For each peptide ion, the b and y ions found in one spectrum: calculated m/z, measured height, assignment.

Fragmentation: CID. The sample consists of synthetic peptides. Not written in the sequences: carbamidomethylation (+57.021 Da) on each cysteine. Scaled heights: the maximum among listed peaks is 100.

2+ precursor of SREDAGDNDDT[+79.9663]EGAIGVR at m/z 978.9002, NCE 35
331.209 12 y3
373.183 3 b3
444.293 11 y4
480.686 2 b9²⁺
488.210 52 b4
515.330 7 y5
556.735 3 y10²⁺
559.247 3 b5
572.352 46 y6
613.756 2 y11²⁺
616.269 5 b6
671.270 1 y12²⁺
699.780 1 y13²⁺
701.394 58 y7
721.739 2 b13²⁺
731.295 100 b7
735.299 4 y14²⁺
757.257 1 b14²⁺
792.812 4 y15²⁺
845.338 10 b8
857.334 2 y16²⁺
882.408 23 y8
891.844 3 b17²⁺
935.384 5 y17²⁺
960.365 78 b9
997.435 16 y9
1075.392 35 b10
1112.462 1 y10
1226.505 43 y11
1256.406 6 b11
1385.449 7 b12
1398.553 5 y13
1442.470 3 b13
1469.590 18 y14
1513.507 4 b14
1584.617 4 y15
1626.592 6 b15
1683.613 2 b16
1713.660 2 y16
1782.681 4 b17

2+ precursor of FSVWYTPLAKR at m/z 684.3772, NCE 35
235.108 3 b2
303.214 2 y2
334.176 7 b3
374.251 2 y3
424.753 14 y7²⁺
487.335 2 y4
517.793 51 y8²⁺
520.255 15 b4
567.327 35 y9²⁺
584.388 56 y5
597.321 1 b10²⁺
610.843 6 y10²⁺
784.366 5 b6
848.499 100 y7
1034.578 44 y8
1133.647 4 y9
1193.635 4 b10
1220.679 1 y10

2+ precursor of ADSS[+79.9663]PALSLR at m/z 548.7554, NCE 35
175.119 5 y1
187.071 7 b2
274.103 2 b3
288.203 11 y2
328.708 2 y6²⁺
375.235 100 y3
412.207 1 y7²⁺
441.102 9 b4
455.723 48 y8²⁺
488.319 26 y4
513.237 11 y9²⁺
559.356 4 y5
609.192 3 b6
656.409 59 y6
722.276 11 b7
809.308 2 b8
823.407 8 y7
910.439 10 y8
922.392 3 b9